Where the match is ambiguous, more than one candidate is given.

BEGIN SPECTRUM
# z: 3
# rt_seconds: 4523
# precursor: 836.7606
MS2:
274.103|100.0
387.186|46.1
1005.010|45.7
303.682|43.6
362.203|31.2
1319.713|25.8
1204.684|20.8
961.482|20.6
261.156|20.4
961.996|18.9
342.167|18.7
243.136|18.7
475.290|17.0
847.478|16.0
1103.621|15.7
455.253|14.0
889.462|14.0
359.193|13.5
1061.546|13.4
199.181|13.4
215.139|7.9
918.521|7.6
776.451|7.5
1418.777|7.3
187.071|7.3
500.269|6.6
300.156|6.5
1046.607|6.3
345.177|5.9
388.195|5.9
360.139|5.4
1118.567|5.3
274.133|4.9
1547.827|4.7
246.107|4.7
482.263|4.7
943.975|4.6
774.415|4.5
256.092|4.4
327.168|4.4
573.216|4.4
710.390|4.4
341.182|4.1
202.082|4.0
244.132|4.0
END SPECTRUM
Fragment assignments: 187.071 [internal-GE] | 215.139 [internal-LT] | 243.136 [internal-EL] | 244.132 [y(2)-NH3] | 246.107 [a(3)] | 256.092 [b(3)-H2O] | 261.156 [y(2)] | 274.103 [b(3)] | 300.156 [internal-GEL] | 345.177 [y(3)-NH3] | 359.193 [a(4)] | 360.139 [internal-TEE] | 362.203 [y(3)] | 387.186 [b(4)] | 475.290 [y(4)] | 482.263 [b(5)-H2O] | 500.269 [b(5)] | 774.415 [y(15) 2+] | 776.451 [y(7)] | 847.478 [y(8)] | 889.462 [y(17) 2+] | 918.521 [y(9)] | 961.482 [y(19) 2+] | 1005.010 [y(20) 2+] | 1046.607 [y(10)] | 1061.546 [y(21) 2+] | 1103.621 [y(11)] | 1204.684 [y(12)] | 1319.713 [y(13)] | 1418.777 [y(14)] | 1547.827 [y(15)]
Candidate: SGELLSGSTEEVDTGKAATSLLTNK, firm
Calculated monoisotopic mass: 2507.2603 Da; Source protein: DUF4230 domain-containing protein (IGS65_009365, A0AAX1K285)

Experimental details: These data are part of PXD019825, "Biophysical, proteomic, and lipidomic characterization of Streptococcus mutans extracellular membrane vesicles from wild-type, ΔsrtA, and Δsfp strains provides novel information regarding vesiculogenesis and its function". The specimen is from Streptococcus mutans serotype C. Sample conditions: material: cytoplasmic membrane; medium: Terleckyj defined medium; genotype: wild type. Protease used: trypsin. Data acquired on Q Exactive HF.